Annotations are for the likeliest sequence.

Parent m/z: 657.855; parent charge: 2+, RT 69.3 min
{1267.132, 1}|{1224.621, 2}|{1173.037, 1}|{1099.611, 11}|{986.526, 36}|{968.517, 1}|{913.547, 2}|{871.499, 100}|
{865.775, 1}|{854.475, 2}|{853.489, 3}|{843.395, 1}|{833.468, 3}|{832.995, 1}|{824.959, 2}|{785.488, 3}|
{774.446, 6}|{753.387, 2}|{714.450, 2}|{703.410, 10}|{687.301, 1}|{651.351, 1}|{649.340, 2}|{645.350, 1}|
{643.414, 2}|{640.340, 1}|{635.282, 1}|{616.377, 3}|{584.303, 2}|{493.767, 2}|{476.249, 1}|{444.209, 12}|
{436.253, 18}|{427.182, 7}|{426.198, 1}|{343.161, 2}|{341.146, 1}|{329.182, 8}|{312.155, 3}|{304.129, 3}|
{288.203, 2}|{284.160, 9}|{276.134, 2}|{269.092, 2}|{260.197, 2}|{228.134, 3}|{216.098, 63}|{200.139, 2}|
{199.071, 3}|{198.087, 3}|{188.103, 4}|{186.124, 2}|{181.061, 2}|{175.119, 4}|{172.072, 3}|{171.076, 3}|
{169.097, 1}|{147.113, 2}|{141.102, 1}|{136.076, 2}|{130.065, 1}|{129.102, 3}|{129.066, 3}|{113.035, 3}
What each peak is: 871.499 -> y8, 216.098 -> b2, 986.526 -> y9, 436.253 -> y8²⁺, 444.209 -> b4, 1099.611 -> y10, 703.410 -> y6, 329.182 -> b3, 427.182 -> b4-NH3, 774.446 -> y7, 188.103 -> a2, 175.119 -> y1, 616.377 -> y5, 312.155 -> b3-NH3, 199.071 -> b2-NH3, 198.087 -> b2-H2O, 228.134 -> internal NI, 853.489 -> y8-H2O, 493.767 -> y9²⁺, 854.475 -> y8-NH3, 288.203 -> y2, 200.139 -> internal NI-CO, 649.340 -> prec-NH3²⁺, 584.303 -> internal PASTNI, 343.161 -> internal NID, 141.102 -> internal PA-CO, 426.198 -> b4-H2O, 169.097 -> internal PA, 968.517 -> y9-H2O
Suggested sequence: TNIDPASTNILR
Assignment confidence: 99%
Formula: C55H95N17O20 | Theoretical neutral mass: 1313.6939 Da | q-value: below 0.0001 | Observed mass: 1313.695 Da

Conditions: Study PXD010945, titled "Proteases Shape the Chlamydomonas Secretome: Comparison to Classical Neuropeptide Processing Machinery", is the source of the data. The sample comes from Chlamydomonas reinhardtii. Sample conditions: material: soluble secretome of mating gametes; extract: SDS-PAGE gel slice, tryptic digest. Proteolysis: trypsin. The mass spectrometer was Orbitrap Fusion.